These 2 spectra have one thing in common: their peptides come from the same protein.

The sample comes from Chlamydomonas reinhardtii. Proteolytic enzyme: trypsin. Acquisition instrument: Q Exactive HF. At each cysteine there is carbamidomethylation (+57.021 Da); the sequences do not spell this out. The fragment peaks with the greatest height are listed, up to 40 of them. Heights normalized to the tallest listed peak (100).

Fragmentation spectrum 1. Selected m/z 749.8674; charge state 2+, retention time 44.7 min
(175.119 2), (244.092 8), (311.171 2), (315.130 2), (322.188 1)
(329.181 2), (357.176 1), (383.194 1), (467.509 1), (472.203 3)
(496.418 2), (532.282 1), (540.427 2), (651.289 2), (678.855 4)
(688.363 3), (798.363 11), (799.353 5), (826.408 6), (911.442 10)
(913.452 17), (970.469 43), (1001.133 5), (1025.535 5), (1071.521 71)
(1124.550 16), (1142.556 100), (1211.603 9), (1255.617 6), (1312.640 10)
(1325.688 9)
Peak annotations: 175.119 y1, 322.188 y2, 826.408 y6, 913.452 y7, 970.469 y8, 1071.521 y9, 1142.556 y10, 244.092 b3, 357.176 b4, 532.282 y4-NH3, 1124.550 y10-H2O, 329.181 a4
Potential peptides:
#1 GDAIATGSYNNLFR | near certain, 99%

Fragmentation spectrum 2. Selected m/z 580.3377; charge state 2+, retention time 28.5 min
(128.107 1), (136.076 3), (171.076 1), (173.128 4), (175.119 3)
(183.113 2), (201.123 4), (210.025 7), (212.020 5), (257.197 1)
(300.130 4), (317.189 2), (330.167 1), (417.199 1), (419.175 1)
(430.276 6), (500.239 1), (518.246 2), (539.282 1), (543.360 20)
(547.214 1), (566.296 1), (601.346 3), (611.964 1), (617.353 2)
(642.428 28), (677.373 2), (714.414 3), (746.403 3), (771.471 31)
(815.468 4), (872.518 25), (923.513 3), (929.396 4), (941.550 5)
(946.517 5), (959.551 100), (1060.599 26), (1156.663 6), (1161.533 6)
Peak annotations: 175.119 y1, 317.189 y3, 430.276 y4, 543.360 y5, 642.428 y6, 771.471 y7, 872.518 y8, 959.551 y9, 1060.599 y10, 201.123 b2, 518.246 b5, 183.113 b2-H2O, 500.239 b5-H2O, 173.128 a2, 330.167 int. TEV, 417.199 int. STEV, 419.175 int. TSTE
Potential peptides:
#1 VTSTEVLLAAR | near certain, 99%

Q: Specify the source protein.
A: Serine/threonine-protein phosphatase 2A 55 kDa regulatory subunit B (CHLRE_01g055420v5, A8JCR1).

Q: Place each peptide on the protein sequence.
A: VTSTEVLLAAR (183-193), GDAIATGSYNNLFR (380-393).

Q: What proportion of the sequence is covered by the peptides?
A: Sequence coverage is 5% (25 of 478 residues).